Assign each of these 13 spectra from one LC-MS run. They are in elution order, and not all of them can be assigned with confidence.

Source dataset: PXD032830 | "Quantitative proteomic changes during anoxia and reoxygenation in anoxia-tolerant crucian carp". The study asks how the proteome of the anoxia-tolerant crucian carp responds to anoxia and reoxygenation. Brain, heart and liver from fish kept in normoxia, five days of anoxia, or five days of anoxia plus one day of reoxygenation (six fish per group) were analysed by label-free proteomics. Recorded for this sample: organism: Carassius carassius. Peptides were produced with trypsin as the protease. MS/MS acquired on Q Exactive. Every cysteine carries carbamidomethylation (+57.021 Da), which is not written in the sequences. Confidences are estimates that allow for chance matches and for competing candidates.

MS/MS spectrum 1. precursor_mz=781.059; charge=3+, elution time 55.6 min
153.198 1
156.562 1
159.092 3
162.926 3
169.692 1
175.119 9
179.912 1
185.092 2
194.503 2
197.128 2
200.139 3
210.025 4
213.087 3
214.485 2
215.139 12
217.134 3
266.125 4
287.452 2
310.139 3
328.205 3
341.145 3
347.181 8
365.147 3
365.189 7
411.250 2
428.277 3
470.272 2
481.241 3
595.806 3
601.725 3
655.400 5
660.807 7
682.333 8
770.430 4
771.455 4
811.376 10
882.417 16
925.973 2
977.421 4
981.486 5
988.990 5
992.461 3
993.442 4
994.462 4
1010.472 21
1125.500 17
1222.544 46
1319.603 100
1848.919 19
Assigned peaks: 175.119 (y1) | 428.277 (y3) | 655.400 (y5) | 328.205 (y5^2) | 770.430 (y6) | 1848.919 (y17) | 988.990 (y18^2) | 365.189 (b3) | 411.250 (y3-NH3) | 347.181 (b3-H2O) | 200.139 (a2)
Top hit: NLHQSGFSLSGSQIDDNIPRR
Match confidence: 90%
Probably mixed in: ELPPDQAEYCIAR, charge 2, m/z 781.37; its peaks: 682.333 (y5) | 811.376 (y6) | 882.417 (y7) | 1010.472 (y8) | 1125.500 (y9) | 1222.544 (y10) | 1319.603 (y11)

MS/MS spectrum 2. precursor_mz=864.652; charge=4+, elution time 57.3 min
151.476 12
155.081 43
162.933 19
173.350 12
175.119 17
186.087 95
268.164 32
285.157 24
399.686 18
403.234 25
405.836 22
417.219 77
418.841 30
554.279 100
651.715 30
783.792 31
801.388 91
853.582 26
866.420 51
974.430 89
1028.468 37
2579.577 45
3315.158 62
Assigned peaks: 175.119 (y1) | 417.219 (y4) | 554.279 (y5) | 1028.468 (y10) | 186.087 (b2) | 285.157 (b3) | 268.164 (internal PGL)
Top hit: GQVITHKDGEDMVVPGLYACGEAGCASVHGANR
Match confidence: 60%

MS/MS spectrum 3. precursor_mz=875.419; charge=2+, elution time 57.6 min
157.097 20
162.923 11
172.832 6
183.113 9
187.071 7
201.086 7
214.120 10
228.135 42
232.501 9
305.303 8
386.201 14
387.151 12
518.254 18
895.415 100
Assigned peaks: 518.254 (y4) | 895.415 (y7) | 157.097 (b2) | 228.135 (b3) | 386.201 (y3-NH3) | 201.086 (internal AE) | 214.120 (internal VN) | 387.151 (internal AAED)
Top hit: GVAAEDVNVTFEDQQK
Match confidence: 90%

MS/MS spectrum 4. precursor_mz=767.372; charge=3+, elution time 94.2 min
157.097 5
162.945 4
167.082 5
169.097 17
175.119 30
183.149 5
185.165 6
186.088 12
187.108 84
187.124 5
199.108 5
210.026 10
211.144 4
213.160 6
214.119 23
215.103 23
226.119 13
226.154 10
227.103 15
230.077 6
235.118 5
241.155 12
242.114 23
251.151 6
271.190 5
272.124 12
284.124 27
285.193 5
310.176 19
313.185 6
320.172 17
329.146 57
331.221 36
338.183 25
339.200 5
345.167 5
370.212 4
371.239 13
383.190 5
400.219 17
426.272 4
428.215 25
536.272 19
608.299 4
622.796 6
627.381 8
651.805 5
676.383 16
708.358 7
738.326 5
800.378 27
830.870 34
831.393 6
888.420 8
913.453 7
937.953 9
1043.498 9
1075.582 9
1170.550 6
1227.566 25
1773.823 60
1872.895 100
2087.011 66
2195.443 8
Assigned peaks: 175.119 (y1) | 331.221 (y2) | 622.796 (y10^2) | 738.326 (y12^2) | 830.870 (y14^2) | 1773.823 (y15) | 1872.895 (y16) | 1043.498 (y19^2) | 215.103 (b2) | 272.124 (b3) | 329.146 (b4) | 428.215 (b5) | 800.378 (y6-NH3) | 913.453 (y7-NH3) | 1170.550 (y9-NH3) | 1227.566 (y10-NH3) | 187.108 (a2) | 400.219 (a5) | 157.097 (internal VG) | 185.165 (internal VL-CO) | 186.088 (internal AN) | 213.160 (internal VL) | 214.119 (internal VGG) | 313.185 (internal VGGV)
Top hit: DVGGVVLANACGPCIGQWDRR
Match confidence: 99%

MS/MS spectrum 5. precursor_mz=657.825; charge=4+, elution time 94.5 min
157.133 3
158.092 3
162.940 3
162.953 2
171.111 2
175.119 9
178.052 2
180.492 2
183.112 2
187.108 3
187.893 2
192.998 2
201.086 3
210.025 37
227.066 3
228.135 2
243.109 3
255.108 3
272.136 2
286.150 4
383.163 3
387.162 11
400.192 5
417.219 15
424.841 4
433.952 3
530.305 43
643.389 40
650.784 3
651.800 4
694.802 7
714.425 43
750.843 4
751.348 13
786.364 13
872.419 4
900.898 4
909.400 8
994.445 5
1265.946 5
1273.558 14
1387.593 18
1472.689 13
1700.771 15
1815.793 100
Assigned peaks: 175.119 (y1) | 417.219 (y3) | 530.305 (y4) | 643.389 (y5) | 714.425 (y6) | 272.136 (b2) | 387.162 (b3) | 1273.558 (b10) | 1387.593 (b11) | 750.843 (b12^2) | 786.364 (b13^2) | 1700.771 (b14) | 1815.793 (b15) | 158.092 (y1-NH3) | 286.150 (y2-NH3) | 400.192 (y3-NH3) | 255.108 (b2-NH3) | 171.111 (internal VA) | 201.086 (internal AE) | 228.135 (internal QV) | 243.109 (internal NQ)
Top hit: DRDQMQVERDNLAEDVALLNQR
Match confidence: 99%

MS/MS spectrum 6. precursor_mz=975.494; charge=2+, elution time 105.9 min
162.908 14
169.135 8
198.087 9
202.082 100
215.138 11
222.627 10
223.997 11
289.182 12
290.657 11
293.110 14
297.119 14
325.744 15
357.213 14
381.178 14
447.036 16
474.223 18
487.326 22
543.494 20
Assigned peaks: 487.326 (y4) | 202.082 (b2) | 357.213 (y3-NH3) | 215.138 (internal IT)
Top hit: SNITEQGQEYEALLNIK
Match confidence: 60%

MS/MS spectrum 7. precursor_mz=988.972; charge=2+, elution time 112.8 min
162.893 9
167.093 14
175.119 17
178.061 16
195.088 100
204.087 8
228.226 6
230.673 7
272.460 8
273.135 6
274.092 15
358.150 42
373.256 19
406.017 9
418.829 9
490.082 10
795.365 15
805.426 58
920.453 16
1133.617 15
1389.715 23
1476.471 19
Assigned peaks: 175.119 (y1) | 373.256 (y3) | 805.426 (y7) | 920.453 (y8) | 1389.715 (y13) | 195.088 (b2) | 358.150 (b3) | 167.093 (a2)
Top hit: GHYTEGAELVDSVMDVVR
Match confidence: 90%

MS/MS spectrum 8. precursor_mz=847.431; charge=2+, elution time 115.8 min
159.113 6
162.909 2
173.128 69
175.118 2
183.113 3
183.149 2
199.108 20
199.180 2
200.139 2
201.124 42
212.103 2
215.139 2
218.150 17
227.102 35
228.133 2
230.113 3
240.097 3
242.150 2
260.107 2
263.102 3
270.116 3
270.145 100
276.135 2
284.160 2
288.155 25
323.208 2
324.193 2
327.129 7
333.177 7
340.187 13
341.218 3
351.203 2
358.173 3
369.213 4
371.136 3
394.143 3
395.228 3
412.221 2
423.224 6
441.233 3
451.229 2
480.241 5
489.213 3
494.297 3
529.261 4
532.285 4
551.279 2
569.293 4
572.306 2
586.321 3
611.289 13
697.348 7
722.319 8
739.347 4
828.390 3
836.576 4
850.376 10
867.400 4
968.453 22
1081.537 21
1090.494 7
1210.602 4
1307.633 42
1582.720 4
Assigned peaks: 218.150 (y2) | 333.177 (y3) | 480.241 (y4) | 611.289 (y5) | 739.347 (y6) | 867.400 (y7) | 968.453 (y8) | 1081.537 (y9) | 1307.633 (y11) | 201.124 (b2) | 288.155 (b3) | 200.139 (y2-H2O) | 722.319 (y6-NH3) | 850.376 (y7-NH3) | 183.113 (b2-H2O) | 270.145 (b3-H2O) | 369.213 (b4-H2O) | 173.128 (a2) | 199.108 (internal PE-CO) | 212.103 (internal TQ-H2O) | 215.139 (internal LT) | 227.102 (internal PE) | 230.113 (internal TQ) | 260.107 (internal QM) | 263.102 (internal FD) | 284.160 (internal SVP) | 340.187 (internal PEL) | 358.173 (internal TQQ) | 394.143 (internal MFD) | 441.233 (internal PELT) | 489.213 (internal TQQM) | 569.293 (internal PELTQ) | 697.348 (internal PELTQQ)
Top hit: SLSVPELTQQMFDAK
Match confidence: 99%

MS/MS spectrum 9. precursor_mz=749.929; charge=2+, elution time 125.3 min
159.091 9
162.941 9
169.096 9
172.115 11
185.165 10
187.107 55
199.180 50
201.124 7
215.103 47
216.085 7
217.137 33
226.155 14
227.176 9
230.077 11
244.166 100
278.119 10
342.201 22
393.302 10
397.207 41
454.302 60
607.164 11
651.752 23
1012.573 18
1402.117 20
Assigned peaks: 244.166 (y2) | 454.302 (y4) | 227.176 (b2) | 342.201 (b3) | 226.155 (y2-H2O) | 199.180 (a2) | 187.107 (internal DV-CO) | 215.103 (internal DV) | 230.077 (internal DN)
Top hit: LLDVVDNYIPLPK
Match confidence: 90%

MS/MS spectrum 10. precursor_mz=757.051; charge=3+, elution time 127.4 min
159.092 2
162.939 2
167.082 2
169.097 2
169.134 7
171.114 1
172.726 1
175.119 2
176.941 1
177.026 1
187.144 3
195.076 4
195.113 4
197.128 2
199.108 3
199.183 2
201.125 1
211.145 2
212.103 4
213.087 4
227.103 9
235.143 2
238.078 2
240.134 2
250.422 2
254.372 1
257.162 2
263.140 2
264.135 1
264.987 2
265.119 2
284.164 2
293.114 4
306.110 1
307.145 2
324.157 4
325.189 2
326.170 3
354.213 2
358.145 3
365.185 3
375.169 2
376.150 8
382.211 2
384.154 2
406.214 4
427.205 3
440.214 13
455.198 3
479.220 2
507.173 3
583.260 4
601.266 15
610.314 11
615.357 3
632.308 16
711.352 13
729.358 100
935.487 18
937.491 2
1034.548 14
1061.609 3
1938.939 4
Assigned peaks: 406.214 (y3) | 632.308 (y5) | 729.358 (y6) | 365.185 (y6^2) | 171.114 (b2) | 325.189 (b4) | 382.211 (b5) | 610.314 (b7) | 935.487 (b10) | 1034.548 (b11) | 257.162 (y2-H2O) | 711.352 (y6-H2O) | 354.213 (a5) | 169.134 (internal PV-CO) | 195.113 (internal PP) | 197.128 (internal PV) | 199.108 (internal PE-CO) | 211.145 (internal LP) | 212.103 (internal GPG) | 213.087 (internal DP) | 227.103 (internal PE) | 235.143 (internal VY-CO) | 263.140 (internal VY) | 265.119 (internal YE-CO) | 293.114 (internal YE) | 324.157 (internal PPE) | 326.170 (internal LDP) | 358.145 (internal PEM) | 440.214 (internal PGGLD) | 455.198 (internal PPEM) | 583.260 (internal PPEMQ)
Top hit: LGPGGLDPVEVYETLPPEMQK
Match confidence: 90%

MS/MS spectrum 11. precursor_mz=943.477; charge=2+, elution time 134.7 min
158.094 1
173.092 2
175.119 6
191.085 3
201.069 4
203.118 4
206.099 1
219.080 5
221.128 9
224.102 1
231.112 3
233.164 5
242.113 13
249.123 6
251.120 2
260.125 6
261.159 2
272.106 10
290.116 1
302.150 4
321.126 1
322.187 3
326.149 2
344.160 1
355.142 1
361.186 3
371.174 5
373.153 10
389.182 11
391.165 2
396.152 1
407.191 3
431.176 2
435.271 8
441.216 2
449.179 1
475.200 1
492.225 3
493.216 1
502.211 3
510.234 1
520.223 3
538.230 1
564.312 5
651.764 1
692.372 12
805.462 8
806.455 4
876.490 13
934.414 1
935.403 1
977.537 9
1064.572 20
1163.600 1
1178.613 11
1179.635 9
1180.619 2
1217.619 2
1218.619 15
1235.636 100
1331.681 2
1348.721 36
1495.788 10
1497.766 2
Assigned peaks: 175.119 (y1) | 322.187 (y2) | 435.271 (y3) | 564.312 (y4) | 692.372 (y5) | 805.462 (y6) | 876.490 (y7) | 977.537 (y8) | 1064.572 (y9) | 1178.613 (y10) | 1235.636 (y11) | 1348.721 (y12) | 1495.788 (y13) | 219.080 (b2) | 290.116 (b3) | 391.165 (b4) | 538.230 (b5) | 158.094 (y1-NH3) | 1217.619 (y11-H2O) | 1218.619 (y11-NH3) | 1331.681 (y12-NH3) | 201.069 (b2-H2O) | 272.106 (b3-H2O) | 373.153 (b4-H2O) | 520.223 (b5-H2O) | 191.085 (a2) | 510.234 (a5) | 173.092 (internal AT) | 221.128 (internal TF-CO) | 231.112 (internal TF-H2O) | 233.164 (internal FI-CO) | 242.113 (internal SAT-H2O) | 249.123 (internal TF) | 260.125 (internal SAT) | 261.159 (internal FI) | 407.191 (internal SATF)
Top hit: MSATFIGNSTAIQELFR
Match confidence: 99%

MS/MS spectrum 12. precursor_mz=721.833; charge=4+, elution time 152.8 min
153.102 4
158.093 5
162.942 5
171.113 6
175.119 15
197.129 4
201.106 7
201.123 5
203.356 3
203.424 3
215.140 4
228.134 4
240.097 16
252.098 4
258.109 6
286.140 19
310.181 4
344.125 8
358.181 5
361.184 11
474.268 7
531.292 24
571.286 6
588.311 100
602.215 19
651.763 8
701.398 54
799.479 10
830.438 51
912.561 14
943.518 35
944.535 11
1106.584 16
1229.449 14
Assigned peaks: 175.119 (y1) | 361.184 (y3) | 474.268 (y4) | 531.292 (y5) | 588.311 (y6) | 701.398 (y7) | 830.438 (y8) | 943.518 (y9) | 1106.584 (y10) | 258.109 (b2) | 158.093 (y1-NH3) | 571.286 (y6-NH3) | 240.097 (b2-H2O) | 171.113 (internal LG) | 228.134 (internal LGG) | 344.125 (internal PMD) | 602.215 (internal PMDEE)
Top hit: EQPMDEEMKEAFQNAYLELGGLGER
Match confidence: 90%

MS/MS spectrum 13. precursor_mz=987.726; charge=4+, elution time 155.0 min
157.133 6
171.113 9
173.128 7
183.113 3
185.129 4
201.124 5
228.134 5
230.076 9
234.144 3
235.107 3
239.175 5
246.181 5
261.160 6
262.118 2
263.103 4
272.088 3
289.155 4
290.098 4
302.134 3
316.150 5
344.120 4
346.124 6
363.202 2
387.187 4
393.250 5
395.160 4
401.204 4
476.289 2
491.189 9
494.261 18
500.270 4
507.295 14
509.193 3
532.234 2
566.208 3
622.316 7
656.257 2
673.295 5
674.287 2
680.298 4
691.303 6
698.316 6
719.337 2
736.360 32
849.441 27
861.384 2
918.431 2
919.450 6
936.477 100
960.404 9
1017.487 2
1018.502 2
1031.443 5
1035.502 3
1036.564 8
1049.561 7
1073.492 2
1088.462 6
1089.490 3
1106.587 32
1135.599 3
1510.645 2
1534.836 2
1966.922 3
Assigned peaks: 246.181 (y2) | 393.250 (y3) | 507.295 (y4) | 622.316 (y5) | 736.360 (y6) | 849.441 (y7) | 936.477 (y8) | 1049.561 (y9) | 1106.587 (y10) | 171.113 (b2) | 1035.502 (b10) | 719.337 (y6-NH3) | 919.450 (y8-NH3) | 1017.487 (b10-H2O) | 173.128 (internal SI-CO) | 183.113 (internal SI-H2O) | 201.124 (internal SI) | 228.134 (internal LN) | 230.076 (internal ND) | 235.107 (internal DF-CO) | 261.160 (internal FI) | 262.118 (internal NF) | 263.103 (internal DF) | 272.088 (internal SSD-H2O) | 290.098 (internal SSD) | 302.134 (internal DSV) | 344.120 (internal NDN) | 346.124 (internal TED) | 387.187 (internal IGDT) | 401.204 (internal DSVV) | 491.189 (internal NDNF)
Top hit: GILGYTEDSVVSSDFIGDTHSSIFDAGAGISLNDNFVK
Match confidence: 90%